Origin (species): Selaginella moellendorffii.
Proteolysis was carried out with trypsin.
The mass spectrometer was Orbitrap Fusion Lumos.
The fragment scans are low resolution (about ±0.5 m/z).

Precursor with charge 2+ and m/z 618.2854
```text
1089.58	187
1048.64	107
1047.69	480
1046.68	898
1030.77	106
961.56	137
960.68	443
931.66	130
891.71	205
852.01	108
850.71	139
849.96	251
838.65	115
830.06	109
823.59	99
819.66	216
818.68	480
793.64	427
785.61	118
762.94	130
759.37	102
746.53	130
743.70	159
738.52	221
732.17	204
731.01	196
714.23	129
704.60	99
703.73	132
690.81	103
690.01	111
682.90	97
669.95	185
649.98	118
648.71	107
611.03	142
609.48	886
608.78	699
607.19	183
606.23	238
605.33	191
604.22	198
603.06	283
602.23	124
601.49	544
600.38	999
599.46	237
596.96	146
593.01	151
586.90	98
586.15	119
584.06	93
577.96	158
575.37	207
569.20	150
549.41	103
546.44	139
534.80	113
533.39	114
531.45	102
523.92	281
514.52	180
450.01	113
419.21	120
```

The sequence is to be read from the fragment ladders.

The neutral mass of the precursor (m/z 618.2854, 2+) is 1234.556 Da.

y series read C-terminus first; origin at water plus a proton (19.018):
y? 575.37: +556.35 = a stretch of undetermined residues
y? 818.68: +243.31 = possibly D + K/Q, or E + N, or G + W, or R + S (order not shown)
y? 931.66: +112.98 = L/I
y? 1046.68: +115.02 = D
Spacing between the final y ion and MH+: 188.88 = a stretch of undetermined residues

Start at 1.007 (a proton) and follow the b series from the N-terminus:
b? 533.39: +532.38 = a stretch of undetermined residues
b? 960.68: +427.29 = a stretch of undetermined residues
b? 1089.58: +128.90 = E
Spacing between the final b ion and MH+ minus water: 127.97 = K/Q

The complement of y 818.68 lies 115.50 from b 533.39: D
The complement of y 575.37 lies 127.81 from b 533.39: K/Q
The complement of y 575.37 lies 299.48 from b 960.68: possibly L/I + W (order not shown)

These steps get as far as <gap 188.88>DLD(K/Q)<gap 299.48>E(K/Q), leaving the gaps open. Read L as L or I.

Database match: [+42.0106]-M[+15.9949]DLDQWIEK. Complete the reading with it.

The gap of 188.88 is [+42.0106]-M[+15.9949], calculated 189.046.
The gap of 299.48 is WI, calculated 299.163.
Peptide mass: 1234.554 Da (calculated).

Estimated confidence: 99%
Ions assigned: 533.39 -> b4; 575.37 -> y4; 609.48 -> prec-18(2+); 818.68 -> y6; 819.66 -> y6 13C; 931.66 -> y7; 960.68 -> b7; 961.56 -> b7 13C; 1046.68 -> y8; 1047.69 -> y8 13C; 1089.58 -> b8